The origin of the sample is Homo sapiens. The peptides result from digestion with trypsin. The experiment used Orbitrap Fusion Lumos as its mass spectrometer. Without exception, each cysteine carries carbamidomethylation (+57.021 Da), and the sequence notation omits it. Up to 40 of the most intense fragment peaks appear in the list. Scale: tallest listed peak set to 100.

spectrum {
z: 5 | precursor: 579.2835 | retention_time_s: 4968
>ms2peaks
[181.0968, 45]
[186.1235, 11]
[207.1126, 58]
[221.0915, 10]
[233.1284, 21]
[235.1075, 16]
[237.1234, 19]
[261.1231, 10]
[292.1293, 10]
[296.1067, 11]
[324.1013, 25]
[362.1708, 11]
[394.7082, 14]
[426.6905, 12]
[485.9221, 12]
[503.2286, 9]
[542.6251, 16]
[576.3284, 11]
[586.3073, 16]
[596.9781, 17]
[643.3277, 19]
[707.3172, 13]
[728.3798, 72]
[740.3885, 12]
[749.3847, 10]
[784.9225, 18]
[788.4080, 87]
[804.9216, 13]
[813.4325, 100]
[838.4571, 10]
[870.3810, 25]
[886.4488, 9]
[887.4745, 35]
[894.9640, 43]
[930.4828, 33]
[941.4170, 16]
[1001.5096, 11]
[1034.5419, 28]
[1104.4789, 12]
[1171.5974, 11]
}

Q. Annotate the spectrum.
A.
576.3284: y4
788.4080: y6 +PD
394.7082: y6²⁺
887.4745: y7 +V
1034.5419: y8 +F
1171.5974: y9 +H
586.3073: y9²⁺
643.3277: y10²⁺ +N
728.3798: y12²⁺ +GL
485.9221: y12³⁺
784.9225: y13²⁺ +L
813.4325: y14²⁺ +G
542.6251: y14³⁺
894.9640: y15²⁺ +Y
596.9781: y15³⁺
930.4828: y16²⁺ +A
324.1013: b2 +YC
870.3810: b7
1104.4789: b9 +YA
804.9216: y14-NH3²⁺
886.4488: y15-NH3²⁺
426.6905: b7-H2O²⁺
296.1067: a2
186.1235: internal GK
207.1126: internal YA-CO
221.0915: internal YG
233.1284: internal PY-CO
235.1075: internal YA
261.1231: internal PY
292.1293: internal AYG
362.1708: internal PYT

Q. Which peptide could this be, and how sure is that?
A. YCGKPYTYAYGLGLNHFVPDRLCK [confident]